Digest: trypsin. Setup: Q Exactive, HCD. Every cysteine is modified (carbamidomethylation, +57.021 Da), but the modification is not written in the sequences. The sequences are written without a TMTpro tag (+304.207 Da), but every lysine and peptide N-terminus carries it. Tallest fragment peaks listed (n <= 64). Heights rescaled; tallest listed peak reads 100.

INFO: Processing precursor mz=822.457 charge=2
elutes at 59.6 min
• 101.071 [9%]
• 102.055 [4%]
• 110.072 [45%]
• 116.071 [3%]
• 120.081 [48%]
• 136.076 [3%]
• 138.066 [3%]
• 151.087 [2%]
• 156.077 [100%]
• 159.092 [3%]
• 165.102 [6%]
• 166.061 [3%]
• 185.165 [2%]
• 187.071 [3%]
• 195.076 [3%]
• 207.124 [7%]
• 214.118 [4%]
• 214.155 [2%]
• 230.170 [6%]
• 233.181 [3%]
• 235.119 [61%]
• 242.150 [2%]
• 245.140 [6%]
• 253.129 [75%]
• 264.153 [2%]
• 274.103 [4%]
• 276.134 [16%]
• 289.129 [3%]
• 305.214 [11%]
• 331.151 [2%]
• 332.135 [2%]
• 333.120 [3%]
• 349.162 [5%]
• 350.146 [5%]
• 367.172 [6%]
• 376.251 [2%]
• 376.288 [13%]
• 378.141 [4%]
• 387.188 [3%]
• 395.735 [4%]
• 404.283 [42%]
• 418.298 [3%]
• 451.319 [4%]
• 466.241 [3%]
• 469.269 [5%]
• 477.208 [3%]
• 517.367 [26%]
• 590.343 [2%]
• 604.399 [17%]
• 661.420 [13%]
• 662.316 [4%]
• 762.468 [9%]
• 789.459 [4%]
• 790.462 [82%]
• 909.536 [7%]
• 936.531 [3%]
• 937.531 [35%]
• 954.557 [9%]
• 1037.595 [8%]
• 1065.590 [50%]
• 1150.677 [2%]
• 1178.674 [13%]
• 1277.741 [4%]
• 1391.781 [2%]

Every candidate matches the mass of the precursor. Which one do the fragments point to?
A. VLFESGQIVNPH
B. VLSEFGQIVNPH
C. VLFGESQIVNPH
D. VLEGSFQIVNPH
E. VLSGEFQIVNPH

Candidate E. Matched b and y ions by option: 11 for A, 12 for B, 11 for C, 12 for D and 14 for E.

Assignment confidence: 99%
Peak labels:
mz,ion
101.071,immonium Q
102.055,immonium E
110.072,immonium H
120.081,immonium F
138.066,y1-H2O
156.077,y1
187.071,GE internal
214.118,VN internal
214.155,QI-CO internal
235.119,y2-H2O
242.150,QI internal
253.129,y2
274.103,SGE internal
276.134,FQ internal
305.214,whole tag
349.162,y3-H2O
350.146,y3-NH3
367.172,y3
376.288,a1
387.188,LSGE internal
404.283,b1
466.241,y4
517.367,b2
604.399,b3
661.420,b4
762.468,a5
790.462,b5
909.536,a6
937.531,b6
1037.595,a7
1065.590,b7
1150.677,a8
1178.674,b8
1277.741,b9
1391.781,b10